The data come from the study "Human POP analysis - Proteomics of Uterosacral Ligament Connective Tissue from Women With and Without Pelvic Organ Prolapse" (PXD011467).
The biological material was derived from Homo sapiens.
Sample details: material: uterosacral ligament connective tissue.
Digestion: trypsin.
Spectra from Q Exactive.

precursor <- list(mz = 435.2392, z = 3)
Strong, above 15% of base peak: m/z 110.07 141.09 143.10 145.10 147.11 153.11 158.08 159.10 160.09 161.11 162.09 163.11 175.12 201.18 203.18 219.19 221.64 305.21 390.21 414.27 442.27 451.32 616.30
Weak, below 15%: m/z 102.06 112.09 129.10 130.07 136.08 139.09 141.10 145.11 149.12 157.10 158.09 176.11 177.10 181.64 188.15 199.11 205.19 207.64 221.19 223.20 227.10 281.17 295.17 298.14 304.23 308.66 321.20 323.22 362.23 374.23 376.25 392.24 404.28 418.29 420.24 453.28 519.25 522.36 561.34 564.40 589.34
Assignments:
- E immonium, 102.06
- H immonium, 110.07
- R-NH3 immonium, 112.09
- y(1)-NH3, 158.09
- y(3)^2, 160.09
- y(1), 175.12
- b(1)^2, 221.64
- b(2)^2, 295.17
- internal PEA, 298.14
- whole tag, 305.21
- y(6)^2, 308.66
- y(4), 390.21
- a(1), 414.27
- b(1), 442.27
- y(5), 519.25
- a(2), 561.34
- b(2), 589.34
- y(6), 616.30
Top candidate: (+304.21)-HFVPEAGSR (99%)
Modifications: an iTRAQ 8-plex tag on the N-terminus; Monoisotopic mass: 1302.6987 Da; Intensity explained: 39%; Cleavages seen: 7 of 8; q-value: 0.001; Protein: Collagen alpha-3(VI) chain (COL6A3, P12111); Cleavage: one end was not made by the enzyme